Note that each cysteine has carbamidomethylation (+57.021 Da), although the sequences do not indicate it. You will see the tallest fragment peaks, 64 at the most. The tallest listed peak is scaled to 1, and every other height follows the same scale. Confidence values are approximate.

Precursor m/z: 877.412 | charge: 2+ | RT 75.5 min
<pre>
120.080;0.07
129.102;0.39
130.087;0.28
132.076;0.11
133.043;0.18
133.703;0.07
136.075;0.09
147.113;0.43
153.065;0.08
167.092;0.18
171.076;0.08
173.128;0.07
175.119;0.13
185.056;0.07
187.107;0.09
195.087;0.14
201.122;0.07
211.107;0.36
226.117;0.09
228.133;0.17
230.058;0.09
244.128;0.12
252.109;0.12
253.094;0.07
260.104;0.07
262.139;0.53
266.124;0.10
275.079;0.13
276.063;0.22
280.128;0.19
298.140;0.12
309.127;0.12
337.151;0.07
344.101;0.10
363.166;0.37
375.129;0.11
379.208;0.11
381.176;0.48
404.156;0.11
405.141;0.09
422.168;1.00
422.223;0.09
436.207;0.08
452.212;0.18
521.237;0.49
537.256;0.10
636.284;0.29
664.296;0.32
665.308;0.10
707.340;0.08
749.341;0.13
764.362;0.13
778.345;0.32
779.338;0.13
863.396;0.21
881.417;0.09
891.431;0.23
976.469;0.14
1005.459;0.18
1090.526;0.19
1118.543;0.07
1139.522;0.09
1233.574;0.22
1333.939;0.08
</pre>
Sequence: IN[-17.0265]STAGHNLNLDVCDK (likely)
Precursor neutral mass: 1752.809 Da
What each peak is: 129.10 is y1-H2O; 130.09 is y1-NH3; 133.04 is imm(C(cam)); 147.11 is y1; 167.09 is int. GH-CO; 185.06 is int. N[-17.0265]S; 195.09 is int. GH; 211.11 is b2; 228.13 is int. NL; 244.13 is y2-H2O; 252.11 is int. HN; 260.10 is int. VC; 262.14 is y2; 266.12 is int. AGH; 276.06 is int. CD; 280.13 is b3-H2O; 298.14 is b3; 309.13 is int. GHN; 375.13 is int. DVC; 381.18 is b4-H2O; 404.16 is y3-H2O; 405.14 is y3-NH3; 422.17 is y3; 452.21 is b5-H2O; 521.24 is y4; 537.26 is y9-NH3(2+); 664.30 is b7; 749.34 is y6; 778.35 is b8; 863.40 is y7; 891.43 is b9; 976.47 is y8; 1005.46 is b10; 1090.53 is y9; 1118.54 is b11; 1233.57 is b12

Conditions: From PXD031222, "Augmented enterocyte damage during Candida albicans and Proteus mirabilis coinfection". Organisms in this study: Candida albicans and Proteus mirabilis HI4320. Sample conditions: strain: HI4320; medium: KBM cell culture medium; treatment: none (unconditioned medium); time: 5 h. Cleaved with trypsin. The mass spectrometer used for acquisition was Q Exactive HF.